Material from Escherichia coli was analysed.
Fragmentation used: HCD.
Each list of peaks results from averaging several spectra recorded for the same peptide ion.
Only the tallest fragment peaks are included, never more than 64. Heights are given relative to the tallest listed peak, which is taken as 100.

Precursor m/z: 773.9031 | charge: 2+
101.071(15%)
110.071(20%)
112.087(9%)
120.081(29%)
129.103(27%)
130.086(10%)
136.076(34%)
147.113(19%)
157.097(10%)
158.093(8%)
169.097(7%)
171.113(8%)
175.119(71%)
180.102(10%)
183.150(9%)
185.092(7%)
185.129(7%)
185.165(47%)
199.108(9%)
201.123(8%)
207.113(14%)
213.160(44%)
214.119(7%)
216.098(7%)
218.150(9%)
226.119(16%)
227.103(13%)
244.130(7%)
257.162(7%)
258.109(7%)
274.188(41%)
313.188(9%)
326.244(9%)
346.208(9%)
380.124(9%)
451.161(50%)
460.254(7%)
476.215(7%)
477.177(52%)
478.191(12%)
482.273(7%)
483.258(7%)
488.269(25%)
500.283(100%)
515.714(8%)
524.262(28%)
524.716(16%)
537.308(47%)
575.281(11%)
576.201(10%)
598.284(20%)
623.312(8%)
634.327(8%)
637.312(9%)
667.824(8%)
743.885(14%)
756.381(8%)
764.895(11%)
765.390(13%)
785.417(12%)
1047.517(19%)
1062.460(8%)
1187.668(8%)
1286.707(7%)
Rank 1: VILVGNLGQDPEVR with a potassium ion in place of a proton (+37.956 Da) (unlocalised)
Confidence in the match: 90%
Identified fragments: imm Q (101.07); imm R-NH3 (112.09); y1-NH3 (158.09); y1 (175.12); a2 (185.17); b2 (213.16); y2-NH3 (257.16); y2 (274.19); b3 (326.24); y8 2+ (476.22); y4-H2O (482.27); y4-NH3 (483.26); y4 (500.28); y12 2+ (667.82); precursor-H2O 2+ (764.90); precursor-NH3 2+ (765.39); b10 (1047.52)